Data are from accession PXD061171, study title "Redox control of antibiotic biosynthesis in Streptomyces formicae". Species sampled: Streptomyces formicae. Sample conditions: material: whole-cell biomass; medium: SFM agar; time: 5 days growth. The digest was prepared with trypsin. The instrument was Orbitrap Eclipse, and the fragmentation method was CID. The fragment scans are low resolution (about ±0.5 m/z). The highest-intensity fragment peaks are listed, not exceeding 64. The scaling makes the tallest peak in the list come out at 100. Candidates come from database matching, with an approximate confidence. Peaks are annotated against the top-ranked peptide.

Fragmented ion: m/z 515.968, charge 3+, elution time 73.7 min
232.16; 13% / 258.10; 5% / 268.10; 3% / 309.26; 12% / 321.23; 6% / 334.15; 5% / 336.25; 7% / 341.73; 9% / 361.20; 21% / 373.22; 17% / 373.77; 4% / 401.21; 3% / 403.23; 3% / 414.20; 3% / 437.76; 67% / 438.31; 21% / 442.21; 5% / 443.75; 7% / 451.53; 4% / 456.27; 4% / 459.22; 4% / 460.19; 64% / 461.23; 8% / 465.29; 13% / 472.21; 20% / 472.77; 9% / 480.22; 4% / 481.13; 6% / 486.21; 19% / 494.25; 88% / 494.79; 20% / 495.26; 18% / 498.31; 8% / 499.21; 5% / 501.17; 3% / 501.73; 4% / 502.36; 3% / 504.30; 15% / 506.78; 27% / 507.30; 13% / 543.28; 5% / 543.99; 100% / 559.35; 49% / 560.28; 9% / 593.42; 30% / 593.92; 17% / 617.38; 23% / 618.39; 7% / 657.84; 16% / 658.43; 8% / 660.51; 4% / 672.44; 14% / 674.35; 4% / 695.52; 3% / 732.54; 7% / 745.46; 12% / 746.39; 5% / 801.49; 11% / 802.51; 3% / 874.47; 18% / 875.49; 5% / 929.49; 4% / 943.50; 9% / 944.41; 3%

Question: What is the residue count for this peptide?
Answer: Its length is 11 residues.

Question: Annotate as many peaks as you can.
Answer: 543.99 = b7 2+, 494.25 = b6 2+, 437.76 = b5 2+, 460.19 = y4, 559.35 = y5, 593.42 = b8 2+, 617.38 = b3, 361.20 = y3, 874.47 = b5, 373.22 = b4 2+, 657.84 = b9 2+, 504.30 = b2, 672.44 = y6, 465.29 = y8 2+, 232.16 = y2, 745.46 = b4, 309.26 = b3 2+, 801.49 = y7, 560.28 = y5 isotope, 461.23 = y4 isotope, 618.39 = b3 isotope, 746.39 = b4 isotope, 875.49 = b5 isotope, 442.21 = y4-H2O, 929.49 = y8, 401.21 = y7 2+, 802.51 = y7 isotope

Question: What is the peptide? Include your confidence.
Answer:
- (tmtpro)-QALQELVVEGR - 99%